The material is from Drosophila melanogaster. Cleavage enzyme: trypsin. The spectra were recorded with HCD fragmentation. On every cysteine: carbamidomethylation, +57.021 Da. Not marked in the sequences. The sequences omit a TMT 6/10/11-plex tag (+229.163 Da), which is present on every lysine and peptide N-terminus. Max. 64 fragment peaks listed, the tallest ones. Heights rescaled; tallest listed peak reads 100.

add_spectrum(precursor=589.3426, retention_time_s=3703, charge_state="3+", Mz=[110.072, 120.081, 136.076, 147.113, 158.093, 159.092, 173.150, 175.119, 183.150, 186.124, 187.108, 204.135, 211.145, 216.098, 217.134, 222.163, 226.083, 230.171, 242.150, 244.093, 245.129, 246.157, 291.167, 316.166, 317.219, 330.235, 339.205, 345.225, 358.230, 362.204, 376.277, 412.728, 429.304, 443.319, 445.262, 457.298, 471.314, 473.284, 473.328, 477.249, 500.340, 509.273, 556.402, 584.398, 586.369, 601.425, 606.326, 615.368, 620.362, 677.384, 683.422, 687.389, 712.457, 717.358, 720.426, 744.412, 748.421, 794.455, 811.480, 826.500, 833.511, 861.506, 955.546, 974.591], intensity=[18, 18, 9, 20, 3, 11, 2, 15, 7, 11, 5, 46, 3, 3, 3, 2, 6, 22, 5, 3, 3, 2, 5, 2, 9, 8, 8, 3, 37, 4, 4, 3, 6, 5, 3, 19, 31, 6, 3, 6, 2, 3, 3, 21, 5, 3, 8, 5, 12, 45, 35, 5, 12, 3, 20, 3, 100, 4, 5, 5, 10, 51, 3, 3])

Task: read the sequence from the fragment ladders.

The neutral mass calculated from the precursor m/z 589.3426 and charge 3+ is 1765.006 Da.

Series: y; read from: C-terminus; start: water plus a proton (19.018):
y1 175.119: +156.101 = R
y2 246.157: +71.038 = A
y3 345.225: +99.068 = V
y4 473.284: +128.059 = Q
y5 586.369: +113.085 = L/I
y6 683.422: +97.053 = P
y7 811.480: +128.058 = Q
Last y ion to whole peptide (MH+): 954.53 = residues left unassigned

b ladder (N-terminus first), start = proton (1.007):
b1 358.230: +357.223 = Q with the terminal +229.16
b2 471.314: +113.084 = L/I
b3 584.398: +113.084 = L/I
b4 712.457: +128.059 = Q
b5 826.500: +114.043 = N
b6 955.546: +129.046 = E

So the match is QILQNEQPLQVAR, and its mass works out to 1765.005 Da. Note that the steps do not separate L from I.

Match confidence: 99%
Interpreted peaks:
y1-NH3+	158.093
y1+	175.119
intact tag	230.171
y2+	246.157
a1+	330.235
internal-QPL	339.205
y3+	345.225
b1+	358.230
a2+	443.319
b2+	471.314
y4+	473.284
a3+	556.402
b3+	584.398
y5+	586.369
y6+	683.422
b4+	712.457
y7-NH3+	794.455
y7+	811.480
b5+	826.500
b6+	955.546